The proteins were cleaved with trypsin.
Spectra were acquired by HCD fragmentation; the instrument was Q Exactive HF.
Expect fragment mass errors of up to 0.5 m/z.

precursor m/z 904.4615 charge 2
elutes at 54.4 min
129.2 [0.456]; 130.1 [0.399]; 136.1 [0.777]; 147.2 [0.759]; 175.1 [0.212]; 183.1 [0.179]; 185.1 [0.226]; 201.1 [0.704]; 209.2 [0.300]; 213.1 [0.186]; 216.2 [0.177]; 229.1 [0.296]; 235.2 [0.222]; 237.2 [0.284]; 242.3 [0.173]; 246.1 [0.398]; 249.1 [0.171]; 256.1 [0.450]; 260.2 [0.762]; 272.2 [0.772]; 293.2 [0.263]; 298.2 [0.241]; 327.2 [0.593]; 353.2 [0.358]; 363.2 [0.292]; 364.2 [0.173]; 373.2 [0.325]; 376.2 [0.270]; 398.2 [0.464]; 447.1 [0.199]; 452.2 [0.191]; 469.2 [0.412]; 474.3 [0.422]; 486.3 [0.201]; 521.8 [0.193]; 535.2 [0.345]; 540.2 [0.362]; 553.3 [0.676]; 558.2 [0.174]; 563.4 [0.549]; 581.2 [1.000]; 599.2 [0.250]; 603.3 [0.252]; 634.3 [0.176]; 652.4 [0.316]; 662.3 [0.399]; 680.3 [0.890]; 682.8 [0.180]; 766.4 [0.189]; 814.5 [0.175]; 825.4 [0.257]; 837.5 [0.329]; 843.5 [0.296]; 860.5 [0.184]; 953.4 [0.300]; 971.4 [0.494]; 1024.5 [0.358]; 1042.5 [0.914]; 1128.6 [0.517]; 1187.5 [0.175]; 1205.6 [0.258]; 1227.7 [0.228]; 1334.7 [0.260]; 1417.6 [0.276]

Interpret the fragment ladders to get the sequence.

The precursor ion (m/z 904.4615, charge 2+) has a neutral mass of 1806.908 Da.

Start at 19.018 (water plus a proton) and follow the y series from the C-terminus:
y1 147.2: +128.2 = K/Q
y2 260.2: +113.0 = L/I
y3 373.2: +113.0 = L/I
y4 474.3: +101.1 = T
y5 603.3: +129.0 = E
y6 766.4: +163.1 = Y
y7 837.5: +71.1 = A
y9 1128.6: +291.1 = maybe C(+57.02) + M, or K/Q + Y; order not shown
y10 1227.7: +99.1 = V
The gap from the last y ion to the whole peptide (MH+) is 580.2, which corresponds to residues left unassigned

Take a proton (1.007) as the start and read the b series from the N-terminus:
b2 229.1: +228.1 = maybe D + L/I, or E + V, or M + P, or N + N; order not shown
b 581.2: +352.1 = residues left unassigned
b 680.3: +99.1 = V
b 843.5: +163.2 = Y
b 971.4: +127.9 = K/Q
b 1042.5: +71.1 = A
b 1205.6: +163.1 = Y
b 1334.7: +129.1 = E

Together the steps give (228.1 Da)(352.1 Da)VY(K/Q)AYETLL(K/Q), with each open stretch written as its mass. Each L may be isoleucine.

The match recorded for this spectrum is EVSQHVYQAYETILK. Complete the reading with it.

EV accounts for the 228.1 gap (calc. 228.111).
SQH accounts for the 352.1 gap (calc. 352.150).
The whole peptide comes to 1806.915 Da, against 1806.908 measured.

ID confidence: very strong
Peak labels:
581.2  b5+
1042.5  b9+
680.3  b6+
136.1  immonium Y
260.2  y2+
147.2  y1+
201.1  a2+
553.3  a5+
1128.6  y9+
971.4  b8+
474.3  y4+
662.3  b6-H2O+
1024.5  b9-H2O+
837.5  y7+
373.2  y3+
229.1  b2+
843.5  b7+
1417.6  b12-H2O+
1334.7  b11+
1205.6  b10+
825.4  b7-H2O+
603.3  y5+
298.2  b3-H2O+
1227.7  y10+
486.3  b8++
521.8  b9++
766.4  y6+
682.8  y11++
1187.5  b10-H2O+